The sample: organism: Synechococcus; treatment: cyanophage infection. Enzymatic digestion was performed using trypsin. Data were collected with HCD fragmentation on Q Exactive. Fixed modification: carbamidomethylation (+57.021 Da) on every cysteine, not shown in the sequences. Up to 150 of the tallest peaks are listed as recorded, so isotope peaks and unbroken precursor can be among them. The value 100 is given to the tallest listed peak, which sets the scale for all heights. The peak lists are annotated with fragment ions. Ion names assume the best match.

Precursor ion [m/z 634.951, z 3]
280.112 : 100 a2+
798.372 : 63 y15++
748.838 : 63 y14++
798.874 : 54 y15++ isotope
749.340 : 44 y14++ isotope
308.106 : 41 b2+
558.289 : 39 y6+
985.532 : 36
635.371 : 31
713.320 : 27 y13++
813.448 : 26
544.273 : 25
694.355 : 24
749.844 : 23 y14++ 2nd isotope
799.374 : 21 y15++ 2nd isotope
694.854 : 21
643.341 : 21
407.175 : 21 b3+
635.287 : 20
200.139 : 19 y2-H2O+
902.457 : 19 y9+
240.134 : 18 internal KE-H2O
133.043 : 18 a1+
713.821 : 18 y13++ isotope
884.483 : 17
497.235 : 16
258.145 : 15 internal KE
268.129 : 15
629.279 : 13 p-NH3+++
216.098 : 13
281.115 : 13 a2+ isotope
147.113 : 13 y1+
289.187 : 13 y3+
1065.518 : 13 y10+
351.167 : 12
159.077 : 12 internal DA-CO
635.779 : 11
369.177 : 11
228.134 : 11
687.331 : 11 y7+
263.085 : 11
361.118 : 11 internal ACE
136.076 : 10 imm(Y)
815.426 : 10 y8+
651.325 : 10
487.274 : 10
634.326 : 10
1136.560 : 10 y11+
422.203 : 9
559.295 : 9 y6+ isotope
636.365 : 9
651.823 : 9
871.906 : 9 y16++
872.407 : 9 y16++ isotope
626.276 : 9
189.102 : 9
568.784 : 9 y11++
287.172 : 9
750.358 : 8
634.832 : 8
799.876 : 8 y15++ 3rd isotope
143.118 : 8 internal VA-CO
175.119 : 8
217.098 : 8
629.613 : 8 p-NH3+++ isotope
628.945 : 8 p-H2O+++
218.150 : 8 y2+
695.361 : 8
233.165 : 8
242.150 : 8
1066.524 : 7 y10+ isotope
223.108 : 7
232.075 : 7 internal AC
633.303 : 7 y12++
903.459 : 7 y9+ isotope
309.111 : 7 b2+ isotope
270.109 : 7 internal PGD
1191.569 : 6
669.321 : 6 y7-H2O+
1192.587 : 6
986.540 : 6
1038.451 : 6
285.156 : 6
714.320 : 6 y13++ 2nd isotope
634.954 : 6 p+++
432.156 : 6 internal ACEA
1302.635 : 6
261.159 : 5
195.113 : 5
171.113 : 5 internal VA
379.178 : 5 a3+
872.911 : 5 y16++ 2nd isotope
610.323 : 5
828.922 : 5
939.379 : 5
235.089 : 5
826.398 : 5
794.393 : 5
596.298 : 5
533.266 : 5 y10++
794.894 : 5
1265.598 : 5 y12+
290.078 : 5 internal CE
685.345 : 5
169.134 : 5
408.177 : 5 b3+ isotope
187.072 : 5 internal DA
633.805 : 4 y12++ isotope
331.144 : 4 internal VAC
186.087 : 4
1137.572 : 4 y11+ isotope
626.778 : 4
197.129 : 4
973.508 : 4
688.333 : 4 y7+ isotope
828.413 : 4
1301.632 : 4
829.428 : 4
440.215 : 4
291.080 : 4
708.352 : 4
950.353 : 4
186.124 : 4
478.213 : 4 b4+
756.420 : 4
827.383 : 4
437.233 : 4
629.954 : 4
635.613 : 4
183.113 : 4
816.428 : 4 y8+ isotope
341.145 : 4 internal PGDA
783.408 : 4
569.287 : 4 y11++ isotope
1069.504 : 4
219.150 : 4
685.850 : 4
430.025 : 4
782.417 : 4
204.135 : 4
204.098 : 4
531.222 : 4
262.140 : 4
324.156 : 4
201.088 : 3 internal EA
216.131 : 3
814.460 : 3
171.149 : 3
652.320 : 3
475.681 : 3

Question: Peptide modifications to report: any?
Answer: No modification to report.

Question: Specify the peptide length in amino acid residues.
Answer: Residue count: 17.

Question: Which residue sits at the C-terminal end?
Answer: The residue is lysine (K).

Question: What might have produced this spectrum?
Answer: CFVACEAYSKEPGDAAK
Assignment confidence: 99%

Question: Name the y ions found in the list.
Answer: y1, y2, y3, y6, y7, y8, y9, y10, y11, y12, y13, y14, y15 and y16.

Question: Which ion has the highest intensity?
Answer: At m/z 280.112 the ion is a2+, which denotes the first 2 residues (CF), charge 1+, minus CO.

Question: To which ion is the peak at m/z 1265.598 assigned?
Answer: The peak at m/z 1265.598 is assigned to y12+, which represents the last 12 residues (EAYSKEPGDAAK), charge 1+.

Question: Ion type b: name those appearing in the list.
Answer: b2, b3 and b4.